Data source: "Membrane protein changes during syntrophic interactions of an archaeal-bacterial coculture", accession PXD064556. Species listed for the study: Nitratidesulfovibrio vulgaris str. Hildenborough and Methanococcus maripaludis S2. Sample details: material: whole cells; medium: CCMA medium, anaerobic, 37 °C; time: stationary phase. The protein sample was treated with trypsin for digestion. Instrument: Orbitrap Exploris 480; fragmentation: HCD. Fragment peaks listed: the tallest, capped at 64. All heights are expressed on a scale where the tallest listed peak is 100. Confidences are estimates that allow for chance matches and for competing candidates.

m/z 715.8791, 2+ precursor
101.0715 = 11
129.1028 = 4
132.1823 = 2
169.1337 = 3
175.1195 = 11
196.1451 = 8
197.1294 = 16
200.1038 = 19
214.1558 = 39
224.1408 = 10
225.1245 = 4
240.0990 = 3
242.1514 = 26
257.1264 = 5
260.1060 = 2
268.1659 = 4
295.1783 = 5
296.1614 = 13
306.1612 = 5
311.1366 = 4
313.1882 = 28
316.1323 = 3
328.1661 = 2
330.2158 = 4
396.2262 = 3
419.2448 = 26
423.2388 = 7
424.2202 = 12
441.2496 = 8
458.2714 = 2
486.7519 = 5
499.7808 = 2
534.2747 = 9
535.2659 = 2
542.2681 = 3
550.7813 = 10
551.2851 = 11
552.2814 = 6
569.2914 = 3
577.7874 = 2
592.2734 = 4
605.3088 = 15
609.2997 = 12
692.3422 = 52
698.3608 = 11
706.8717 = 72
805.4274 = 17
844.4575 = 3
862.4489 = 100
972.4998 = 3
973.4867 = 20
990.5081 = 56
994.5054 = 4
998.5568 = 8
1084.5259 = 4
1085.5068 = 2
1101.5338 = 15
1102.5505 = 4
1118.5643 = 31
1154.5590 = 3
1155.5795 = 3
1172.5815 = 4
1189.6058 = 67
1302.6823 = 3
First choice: QLAQQGLSADLMR 99%
Molecular formula: C59H103N19O20S
Monoisotopic mass: 1429.7347 Da
Error: +6.2 ppm
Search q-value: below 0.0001
Source protein: Peptidyl-prolyl cis-trans isomerase domain protein (DVU_1901, Q72AT9)
Location: 158-170
Species: Nitratidesulfovibrio vulgaris
Observed mass: 1429.744 Da
Order not shown by the fragments: none
Ions assigned:
175.1195	y1
306.1612	y2
419.2448	y3
534.2747	y4
605.3088	y5
692.3422	y6
805.4274	y7
862.4489	y8
990.5081	y9
1118.5643	y10
1189.6058	y11
1302.6823	y12
242.1514	b2
313.1882	b3
441.2496	b4
972.4998	y9-H2O
973.4867	y9-NH3
486.7519	y9-H2O++
1101.5338	y10-NH3
550.7813	y10-H2O++
1172.5815	y11-NH3
224.1408	b2-H2O
225.1245	b2-NH3
295.1783	b3-H2O
296.1614	b3-NH3
423.2388	b4-H2O
424.2202	b4-NH3
552.2814	b5-NH3
609.2997	b6-NH3
994.5054	b10-H2O
101.0715	a1
214.1558	a2
706.8717	precursor-H2O++
200.1038	int AQ
257.1264	int QQ
551.2851	y10-H2O++ iso1